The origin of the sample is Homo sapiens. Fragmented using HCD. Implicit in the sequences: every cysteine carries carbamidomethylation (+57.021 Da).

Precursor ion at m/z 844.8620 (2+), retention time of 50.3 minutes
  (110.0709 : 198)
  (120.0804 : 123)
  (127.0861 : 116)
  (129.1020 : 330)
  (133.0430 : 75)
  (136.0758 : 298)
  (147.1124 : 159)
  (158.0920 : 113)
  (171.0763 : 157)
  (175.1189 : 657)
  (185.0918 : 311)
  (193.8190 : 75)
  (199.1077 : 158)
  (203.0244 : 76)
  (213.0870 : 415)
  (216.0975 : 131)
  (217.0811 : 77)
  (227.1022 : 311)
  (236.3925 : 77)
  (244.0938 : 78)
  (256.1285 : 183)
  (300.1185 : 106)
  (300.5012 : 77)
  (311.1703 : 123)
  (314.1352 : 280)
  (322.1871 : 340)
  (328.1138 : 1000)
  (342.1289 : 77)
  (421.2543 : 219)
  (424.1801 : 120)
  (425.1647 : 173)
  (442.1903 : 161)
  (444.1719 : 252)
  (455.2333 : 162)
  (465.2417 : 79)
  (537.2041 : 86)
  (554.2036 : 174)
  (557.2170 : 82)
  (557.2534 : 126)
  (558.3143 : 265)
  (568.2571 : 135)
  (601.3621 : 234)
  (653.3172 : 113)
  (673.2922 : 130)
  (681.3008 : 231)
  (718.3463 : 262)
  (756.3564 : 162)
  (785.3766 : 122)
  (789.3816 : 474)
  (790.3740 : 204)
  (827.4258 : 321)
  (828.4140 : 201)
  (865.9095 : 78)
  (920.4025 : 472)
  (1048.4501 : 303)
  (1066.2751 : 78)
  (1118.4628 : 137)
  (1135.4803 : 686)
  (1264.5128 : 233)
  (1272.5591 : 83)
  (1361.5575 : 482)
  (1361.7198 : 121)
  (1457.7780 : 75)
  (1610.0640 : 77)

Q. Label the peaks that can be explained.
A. Imm-H (110.07), Imm-F (120.08), Imm-C(cam) (133.04), y1-NH3 (158.09), y1 (175.12), a2 (185.09), b2 (213.09), a3 (300.12), int(PES) (314.14), y2 (322.19), b3 (328.11), int(DPE) (342.13), y3 (421.25), b4 (425.16), int(PESQ) (442.19), b5 (554.20), y4 (558.31), y9^2+ (568.26), y11^2+ (681.30), y5 (718.35), y6 (789.38)

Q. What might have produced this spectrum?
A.
  PDDPESQMACHVFR	99%

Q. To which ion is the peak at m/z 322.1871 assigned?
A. mz=322.1871; ion=y2; description=the last 2 residues (FR), charge 1+

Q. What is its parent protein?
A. TBC1 domain family member 4 (TBC1D4, O60343), residues 147 to 160.

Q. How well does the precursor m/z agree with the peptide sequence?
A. m/z (calc) = 844.8614; error = +0.7 ppm.